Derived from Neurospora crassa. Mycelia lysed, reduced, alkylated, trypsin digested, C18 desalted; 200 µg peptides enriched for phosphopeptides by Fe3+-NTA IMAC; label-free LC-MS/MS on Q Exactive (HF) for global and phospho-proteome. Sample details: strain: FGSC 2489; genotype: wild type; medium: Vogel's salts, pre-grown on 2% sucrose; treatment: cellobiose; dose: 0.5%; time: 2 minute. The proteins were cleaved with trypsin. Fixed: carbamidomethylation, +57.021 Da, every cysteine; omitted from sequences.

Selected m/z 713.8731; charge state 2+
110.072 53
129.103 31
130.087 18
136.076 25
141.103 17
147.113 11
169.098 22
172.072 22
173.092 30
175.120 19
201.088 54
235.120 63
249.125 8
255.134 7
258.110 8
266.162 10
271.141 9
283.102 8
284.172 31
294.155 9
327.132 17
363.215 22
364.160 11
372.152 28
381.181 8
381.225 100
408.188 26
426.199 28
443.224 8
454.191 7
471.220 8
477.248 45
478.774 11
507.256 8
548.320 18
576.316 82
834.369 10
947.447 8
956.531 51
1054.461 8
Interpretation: AEGNVPEHLVPHK (very high, 99%)
Modifications: none
Formula: C63H99N19O19
Error: -3.4 ppm
Share of listed intensity explained: 76%
Cleavages seen: 8 of 12
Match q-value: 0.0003
From protein: Glucose-6-phosphate isomerase (pgi-1, Q7S986)
Protein's organism: Neurospora crassa
Neutral mass: 1425.732 Da
Stretches of unproven order: A1-E2, P6-H8, L9-V10
Fragment matches: y3 at 381.225, y10-H2O^2 at 576.316, internal PH at 235.120, b2 at 201.088, imm(H) at 110.072, y8 at 956.531, internal PEHL at 477.248, y2 at 284.172, y1-H2O at 129.103, a2 at 173.092, b4 at 372.152, y3-H2O at 363.215, internal GN at 172.072, y1-NH3 at 130.087, y1 at 147.113, y8^2 at 478.774, internal PEH at 364.160, b8 at 834.369, y2-H2O at 266.162, internal GNV at 271.141, a5 at 443.224, b5 at 471.220, b3 at 258.110, b5-NH3 at 454.191